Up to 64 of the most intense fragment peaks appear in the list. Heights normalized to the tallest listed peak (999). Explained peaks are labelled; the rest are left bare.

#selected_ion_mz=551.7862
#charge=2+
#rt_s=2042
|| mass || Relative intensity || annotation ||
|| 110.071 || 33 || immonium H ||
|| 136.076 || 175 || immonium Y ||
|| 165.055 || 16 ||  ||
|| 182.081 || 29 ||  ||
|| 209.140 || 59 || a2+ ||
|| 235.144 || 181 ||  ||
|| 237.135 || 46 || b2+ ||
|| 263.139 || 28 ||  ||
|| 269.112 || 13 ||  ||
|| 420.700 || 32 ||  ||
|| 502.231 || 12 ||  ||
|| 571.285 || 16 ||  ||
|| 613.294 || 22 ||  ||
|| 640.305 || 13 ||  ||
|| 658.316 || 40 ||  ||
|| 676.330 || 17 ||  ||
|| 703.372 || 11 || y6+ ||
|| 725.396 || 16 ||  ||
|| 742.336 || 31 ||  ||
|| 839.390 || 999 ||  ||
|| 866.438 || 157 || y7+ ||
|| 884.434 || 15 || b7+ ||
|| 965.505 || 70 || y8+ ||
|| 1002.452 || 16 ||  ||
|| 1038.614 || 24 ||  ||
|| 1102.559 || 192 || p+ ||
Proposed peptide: HVYVRNDSL
Conf.: almost certain
Other contenders: none found
Modifications: none | Chemical formula: C48H75N15O15 | Calculated mass: 1101.5567 Da | Matched intensity: 33% | Bond coverage: 4 of 8 | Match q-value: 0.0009 | Protein match: Synaptobrevin homolog YKT6 (YKT6, O15498) | Position in protein: 67-75 | Protein's organism: Homo sapiens | Precursor neutral mass: 1101.558 Da | Residues whose order the peaks leave open: V4-D7, S8-L9

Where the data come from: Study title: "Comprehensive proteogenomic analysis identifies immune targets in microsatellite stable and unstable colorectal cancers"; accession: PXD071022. Organism: Homo sapiens. Recorded for this sample: material: primary tumor tissue (colon); clinical group: colorectal adenocarcinoma; extract: HLA class I peptides (W6/32 immunoprecipitation). The peptides under study were measured in the absence of a protease digestion step. Measured on Orbitrap Ascend.